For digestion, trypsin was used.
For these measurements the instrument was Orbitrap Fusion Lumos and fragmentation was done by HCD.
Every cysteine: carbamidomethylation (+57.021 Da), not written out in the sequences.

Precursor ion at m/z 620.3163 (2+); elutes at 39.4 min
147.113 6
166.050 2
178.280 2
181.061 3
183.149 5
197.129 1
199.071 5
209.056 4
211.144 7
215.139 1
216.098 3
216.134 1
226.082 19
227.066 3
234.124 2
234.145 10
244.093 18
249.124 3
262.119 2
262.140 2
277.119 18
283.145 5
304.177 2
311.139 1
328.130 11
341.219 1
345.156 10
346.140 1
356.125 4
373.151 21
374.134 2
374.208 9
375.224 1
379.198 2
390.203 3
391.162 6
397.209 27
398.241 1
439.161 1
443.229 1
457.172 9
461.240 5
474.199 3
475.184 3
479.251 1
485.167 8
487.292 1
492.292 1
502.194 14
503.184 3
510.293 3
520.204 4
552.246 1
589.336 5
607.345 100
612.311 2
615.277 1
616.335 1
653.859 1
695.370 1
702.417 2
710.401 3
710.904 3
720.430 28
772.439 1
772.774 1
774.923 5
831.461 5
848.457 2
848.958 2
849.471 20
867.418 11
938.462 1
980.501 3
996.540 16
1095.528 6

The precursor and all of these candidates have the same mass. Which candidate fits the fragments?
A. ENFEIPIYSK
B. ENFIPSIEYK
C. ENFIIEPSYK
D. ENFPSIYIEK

The answer is A. Matches among the b and y ions: 12 for A, 5 for B, 6 for C and 5 for D.

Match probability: 99%
Explained peaks: y1 at 147.11, int. IP-CO at 183.15, int. IP at 211.14, a2 at 216.10, y2-H2O at 216.13, b2-H2O at 226.08, b2-NH3 at 227.07, int. NF-CO at 234.12, y2 at 234.15, b2 at 244.09, int. FE-CO at 249.12, int. NF at 262.12, int. FE at 277.12, y5 2+ at 304.18, b3-H2O at 373.15, b3-NH3 at 374.13, int. PIY at 374.21, y3-H2O at 379.20, int. FEI at 390.20, b3 at 391.16, y3 at 397.21, int. PIYS at 461.24, int. IPIY at 487.29, b4-H2O at 502.19, y4 at 510.29, b4 at 520.20, y5-H2O at 589.34, y5 at 607.35, b5-H2O at 615.28, y6-H2O at 702.42, y6 at 720.43, y7-H2O at 831.46, y7 at 849.47, y8 at 996.54